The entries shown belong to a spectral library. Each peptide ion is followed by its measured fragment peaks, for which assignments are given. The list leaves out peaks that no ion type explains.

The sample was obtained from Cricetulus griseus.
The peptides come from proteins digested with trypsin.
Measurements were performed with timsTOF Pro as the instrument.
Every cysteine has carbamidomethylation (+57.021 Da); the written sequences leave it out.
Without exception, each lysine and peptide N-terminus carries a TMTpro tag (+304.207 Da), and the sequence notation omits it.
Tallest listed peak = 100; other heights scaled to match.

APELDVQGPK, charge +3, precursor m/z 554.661
274.691: 4 y2++
305.215: 11 tag ion
348.256: 17 a1+
376.253: 70 b1+
451.320: 44 y1+
455.217: 8 internal PELD
548.371: 40 y2+
574.350: 10 a3+
602.347: 100 b3+
605.391: 54 y3+
687.436: 5 a4+
715.431: 25 b4+
716.421: 7 y4-NH3+
830.459: 90 b5+
929.527: 5 b6+
P(correct): 99%